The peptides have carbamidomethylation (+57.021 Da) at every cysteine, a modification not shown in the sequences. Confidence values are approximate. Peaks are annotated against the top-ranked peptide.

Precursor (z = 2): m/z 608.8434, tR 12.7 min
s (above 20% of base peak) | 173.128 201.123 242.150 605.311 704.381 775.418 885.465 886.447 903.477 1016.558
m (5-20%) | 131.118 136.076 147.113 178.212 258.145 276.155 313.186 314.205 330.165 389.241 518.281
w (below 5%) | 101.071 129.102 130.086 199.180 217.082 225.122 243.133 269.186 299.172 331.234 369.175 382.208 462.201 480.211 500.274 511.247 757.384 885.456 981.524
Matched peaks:
* 147.11 = y(1)
* 276.16 = y(2)
* 389.24 = y(3)
* 518.28 = y(4)
* 605.31 = y(5)
* 704.38 = y(6)
* 775.42 = y(7)
* 903.48 = y(8)
* 1016.56 = y(9)
* 201.12 = b(2)
* 314.21 = b(3)
* 129.10 = y(1)-H2O
* 130.09 = y(1)-NH3
* 258.15 = y(2)-H2O
* 500.27 = y(4)-H2O
* 885.47 = y(8)-H2O
* 886.45 = y(8)-NH3
* 173.13 = a(2)
* 217.08 = int(SE)
* 225.12 = int(EL-H2O)
* 242.15 = int(LQ)
* 243.13 = int(EL)
* 299.17 = int(QAV)
* 313.19 = int(LQA)
* 330.17 = int(SEL)
* 101.07 = imm(Q)
Candidate peptides: {"SLLQAVSELEK": "confident"}
Modifications: none; Molecular formula: C53H93N13O19; Precursor error: +1.0 ppm; Bond coverage: 9 of 10; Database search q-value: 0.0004; Observed mass: 1215.672 Da; Residues the ladder does not order: S1-L2

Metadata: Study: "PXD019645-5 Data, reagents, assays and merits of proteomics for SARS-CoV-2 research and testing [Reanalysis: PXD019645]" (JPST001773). Digestion of the proteins employed trypsin. For these measurements the instrument was Orbitrap Fusion Lumos.